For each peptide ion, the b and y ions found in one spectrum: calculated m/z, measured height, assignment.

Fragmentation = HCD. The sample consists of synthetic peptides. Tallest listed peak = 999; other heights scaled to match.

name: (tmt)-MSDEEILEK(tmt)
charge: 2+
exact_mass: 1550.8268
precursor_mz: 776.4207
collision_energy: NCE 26
mz: [361.2107,376.2757,448.2427,505.3183,563.2697,618.4024,692.3123,731.4865,821.3549,860.5291,934.4389,989.5717,1047.5229,1104.5986,1176.5656,1191.6306]
intensity: [420,639,130,360,999,370,240,300,440,210,420,709,270,140,509,450]
assignment: ["b1","y1","b2","y2","b3","y3","b4","y4","b5","y5","b6","y6","b7","y7","b8","y8"]

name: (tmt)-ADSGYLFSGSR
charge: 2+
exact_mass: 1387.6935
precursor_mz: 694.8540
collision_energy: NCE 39
mz: [175.1190,262.1510,301.2073,319.1725,406.2045,416.2343,503.2663,553.2729,560.2878,666.3569,723.3511,829.4203,836.4351,886.4418,973.4738,983.5035,1070.5356,1088.5007,1127.5570,1214.5891]
intensity: [649,60,250,110,150,689,120,120,380,120,999,60,659,110,719,150,60,120,40,100]
assignment: ["y1","y2","b1","y3","y4","b2","b3","y5","b4","y6","b5","y7","b6","y8","y9","b7","b8","y10","b9","b10"]

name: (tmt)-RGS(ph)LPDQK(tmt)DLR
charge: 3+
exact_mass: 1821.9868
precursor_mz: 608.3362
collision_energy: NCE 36
mz: [175.1190,222.1500,288.2030,386.2713,443.2928,444.7769,550.8167,607.3588,768.4028,888.5464,935.4549,1100.6261]
intensity: [170,10,999,50,20,300,60,50,80,10,10,10]
assignment: ["y1","b2^2","y2","b1","b2","y5^2","y7^2","y8^2","b9^2","y5","b6","y7"]

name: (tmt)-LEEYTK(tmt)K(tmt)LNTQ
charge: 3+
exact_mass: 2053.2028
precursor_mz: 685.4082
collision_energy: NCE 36
mz: [147.0764,248.1241,343.2543,472.2969,595.3871,601.3395,611.8578,645.9109,727.4426,764.4028,791.9639,832.5090,856.4852,865.4504,904.0502]
intensity: [999,250,837,625,137,687,200,150,562,250,550,225,825,150,162]
assignment: ["y1","y2","b1","b2","y6^2","b3","b6^2","y7^2","y8^2","b4","y9^2","y5","y10^2","b5","b9^2"]

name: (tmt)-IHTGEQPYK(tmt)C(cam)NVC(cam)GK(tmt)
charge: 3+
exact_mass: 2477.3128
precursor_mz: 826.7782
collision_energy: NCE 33
mz: [343.2543,376.2757,433.2972,448.2454,480.3132,581.3608,593.3278,662.3675,692.3962,756.9324,767.4249,792.4255,806.4392,836.9477,856.4548,893.9692,895.4835,920.9761,943.5034,949.4869,966.4698,1000.0107,1052.0294,1068.5402]
intensity: [999,192,212,101,474,232,404,141,131,303,333,928,282,121,121,323,414,61,262,555,353,504,81,676]
assignment: ["b1","y1","y2","b6^2","b2","b3","y3","y7^2","y4","b9^2","b5","y9^2","y5","b10^2","y10^2","b11^2","b6","y11^2","b12^2","y12^2","y6","y13^2","b14^2","y14^2"]

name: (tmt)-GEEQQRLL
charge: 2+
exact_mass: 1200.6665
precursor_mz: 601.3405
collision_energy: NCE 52
mz: [132.1019,245.1860,287.1917,401.2871,416.2343,479.2512,529.3456,545.2769,657.4042,673.3354,786.4468,801.3940]
intensity: [80,80,380,120,979,20,70,999,70,420,60,130]
assignment: ["y1","y2","b1","y3","b2","b6^2","y4","b3","y5","b4","y6","b5"]

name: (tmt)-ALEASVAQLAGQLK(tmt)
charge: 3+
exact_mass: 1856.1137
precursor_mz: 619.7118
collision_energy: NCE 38
mz: [301.2073,376.2757,414.2914,489.3598,543.3340,614.3711,617.4184,674.4398,701.4031,745.4769,800.4716,858.5610,871.5087,986.6196,999.5672]
intensity: [60,969,100,629,200,270,200,999,849,679,539,160,450,30,360]
assignment: ["b1","y1","b2","y2","b3","b4","y3","y4","b5","y5","b6","y6","b7","y7","b8"]

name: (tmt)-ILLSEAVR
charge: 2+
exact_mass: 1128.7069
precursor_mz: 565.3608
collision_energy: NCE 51
mz: [175.1190,274.1874,343.2543,345.2245,456.3383,474.2671,561.2991,569.4224,656.4544,674.3832,785.4970,787.4672]
intensity: [999,80,899,260,789,40,60,380,280,40,120,70]
assignment: ["y1","y2","b1","y3","b2","y4","y5","b3","b4","y6","b5","y7"]

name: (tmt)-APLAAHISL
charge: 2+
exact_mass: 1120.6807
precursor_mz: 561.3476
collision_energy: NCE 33
mz: [110.0706,219.1339,301.2073,332.2180,395.7423,452.2843,469.2769,495.8003,511.3441,582.3813,653.4184,790.4773]
intensity: [400,30,40,10,999,200,30,160,20,110,619,70]
assignment: ["Imm-H","y2","b1","y3","b6^2","b7^2","y4","b8^2","b3","b4","b5","b6"]

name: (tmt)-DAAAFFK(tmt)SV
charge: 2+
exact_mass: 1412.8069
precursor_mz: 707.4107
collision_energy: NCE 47
mz: [345.1971,416.2343,487.2714,558.3085,562.3762,705.3769,709.4446,852.4453,856.5130,927.5501,998.5872,1069.6244]
intensity: [999,639,859,879,130,290,80,50,40,20,10,10]
assignment: ["b1","b2","b3","b4","y3","b5","y4","b6","y5","y6","y7","y8"]

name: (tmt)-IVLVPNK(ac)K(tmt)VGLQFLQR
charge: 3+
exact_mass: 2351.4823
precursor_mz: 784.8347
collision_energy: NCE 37
mz: [175.1190,303.1775,343.2543,416.2616,442.3227,518.3419,555.4067,563.3300,654.4752,659.4139,691.3886,696.9708,744.4666,746.5050,775.0157,801.4881,831.5577,850.0145,861.4941,895.5870,899.5486,956.0907,960.5625,969.1212,1005.6249,1025.6633,1089.6925,1317.8204]
intensity: [320,50,609,50,549,40,819,60,759,50,50,260,50,130,110,70,120,999,290,190,200,150,200,70,230,60,80,30]
assignment: ["y1","y2","b1","y3","b2","b7^2","b3","y4","b4","y9^2","y5","b8^2","y10^2","b9^2","b10^2","y11^2","b11^2","y12^2","y7","b12^2","y13^2","y14^2","y8","b13^2","y15^2","b14^2","b15^2","y9"]